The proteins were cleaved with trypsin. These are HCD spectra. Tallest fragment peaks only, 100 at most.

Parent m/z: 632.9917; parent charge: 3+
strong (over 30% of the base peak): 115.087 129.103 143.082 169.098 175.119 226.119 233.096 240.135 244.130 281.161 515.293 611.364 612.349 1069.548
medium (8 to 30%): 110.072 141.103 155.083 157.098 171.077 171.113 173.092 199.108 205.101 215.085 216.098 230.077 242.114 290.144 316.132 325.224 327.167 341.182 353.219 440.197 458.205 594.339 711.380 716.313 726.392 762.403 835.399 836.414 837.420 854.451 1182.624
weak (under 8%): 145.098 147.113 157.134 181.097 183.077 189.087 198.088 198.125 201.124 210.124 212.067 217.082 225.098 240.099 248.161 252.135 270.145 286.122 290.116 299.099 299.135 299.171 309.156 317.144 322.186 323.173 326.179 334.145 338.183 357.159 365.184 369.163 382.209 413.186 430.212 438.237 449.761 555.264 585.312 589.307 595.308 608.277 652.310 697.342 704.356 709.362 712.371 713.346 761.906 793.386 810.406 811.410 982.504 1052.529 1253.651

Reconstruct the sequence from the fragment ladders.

The precursor at m/z 632.9917 with charge 3+ has a neutral mass of 1895.953 Da.

y ions: C-terminus first, starting mass water plus a proton (19.018):
y1 175.119: +156.101 = R
y2 290.144: +115.025 = a mass that would fit D
y4 515.293: +225.149 = a gap that could be K + P
y5 612.349: +97.056 = P
y6 726.392: +114.043 = N
y7 854.451: +128.059 = Q
y8 982.504: +128.053 = Q
y9 1069.548: +87.044 = S
y10 1182.624: +113.076 = L/I
y11 1253.651: +71.027 = A
Last y ion to MH+: 643.31 = residues not identified by this step

b series (read from the N-terminus; start 1.007, a proton):
b2 143.082: +142.075 = a mass that would fit A + A
b3 244.130: +101.048 = T

b 244.130 plus y 1253.651 differs from the neutral mass plus two protons by 400.19 = residues not identified by this step

Reading, N- to C-terminus: [gap 142.075]T[gap 400.19]ALSQQNP[gap 225.149][gap 115.025]R (unresolved stretches are given as masses). Leu and Ile weigh the same, so both are written L.

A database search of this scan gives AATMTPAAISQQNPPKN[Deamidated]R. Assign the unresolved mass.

142.075 = AA (calculated 142.074)
400.19 = MTPA (calculated 400.178)
225.149 = PK (calculated 225.148)
115.025 = N[Deamidated] (calculated 115.027)
Its calculated mass is 1895.952 Da, and the precursor gives 1895.953.

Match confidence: confident
What each peak is: 175.119 y1; 290.144 y2; 515.293 y4; 612.349 y5; 726.392 y6; 854.451 y7; 982.504 y8; 1069.548 y9; 1182.624 y10; 1253.651 y11; 711.380 y13²⁺; 761.906 y14²⁺; 143.082 b2; 244.130 b3; 709.362 y6-NH3; 837.420 y7-NH3; 226.119 b3-H2O; 357.159 b4-H2O; 458.205 b5-H2O; 555.264 b6-H2O; 697.342 b8-H2O; 115.087 a2; 240.135 PAA internal; 252.135 TPA-H2O internal; 270.145 TPA internal; 309.156 NPP internal; 316.132 TMT-H2O internal; 334.145 TMT internal; 341.182 PKN[Deamidated] internal; 353.219 PAAI internal; 438.237 PPKN[Deamidated] internal